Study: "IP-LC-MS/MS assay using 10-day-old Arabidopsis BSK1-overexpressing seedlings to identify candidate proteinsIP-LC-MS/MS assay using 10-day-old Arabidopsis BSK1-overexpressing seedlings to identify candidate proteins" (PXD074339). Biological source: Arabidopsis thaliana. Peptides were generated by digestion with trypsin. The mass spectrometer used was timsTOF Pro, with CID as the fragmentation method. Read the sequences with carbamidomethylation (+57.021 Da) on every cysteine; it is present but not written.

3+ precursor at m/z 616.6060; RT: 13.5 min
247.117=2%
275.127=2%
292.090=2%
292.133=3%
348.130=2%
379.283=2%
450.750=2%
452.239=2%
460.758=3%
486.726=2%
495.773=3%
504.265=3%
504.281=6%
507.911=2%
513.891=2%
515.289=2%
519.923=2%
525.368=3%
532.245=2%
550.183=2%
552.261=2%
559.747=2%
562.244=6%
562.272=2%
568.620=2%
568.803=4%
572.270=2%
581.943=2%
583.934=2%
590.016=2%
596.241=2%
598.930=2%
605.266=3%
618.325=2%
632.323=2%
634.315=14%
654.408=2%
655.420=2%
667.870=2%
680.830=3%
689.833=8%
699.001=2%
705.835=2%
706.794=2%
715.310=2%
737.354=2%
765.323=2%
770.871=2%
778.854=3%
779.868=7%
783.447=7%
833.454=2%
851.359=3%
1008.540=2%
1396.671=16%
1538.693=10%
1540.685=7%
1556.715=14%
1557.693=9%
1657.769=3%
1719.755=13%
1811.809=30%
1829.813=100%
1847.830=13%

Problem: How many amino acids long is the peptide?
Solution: Residue count: 14.

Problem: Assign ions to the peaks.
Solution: y5+ = 654.41; y6+ = 783.45; y7++ = 460.76; y8++ = 504.27; y9++ = 568.80; y10++ = 634.32; y11+ = 1396.67; y12+ = 1556.72; y12++ = 778.85; y13+ = 1719.76; b2+ = 292.13; b13++ = 851.36; y7-NH3++ = 452.24; y11-H2O++ = 689.83; y12-H2O+ = 1538.69; parent+ = 1847.83

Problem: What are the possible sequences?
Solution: {"QYCEMESHEEKLHK": "confident"}

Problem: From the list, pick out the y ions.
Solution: y5, y6, y7, y8, y9, y10, y11, y12 and y13.

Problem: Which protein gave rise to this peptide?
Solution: Coatomer subunit delta (At5g05010, Q93Y22), residues 132 to 145; it is shared, with other genes numbering 1.

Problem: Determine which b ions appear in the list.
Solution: b2 and b13.

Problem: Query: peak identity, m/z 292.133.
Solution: What appears at m/z 292.133 is b2+, namely the first 2 residues (QY), charge 1+.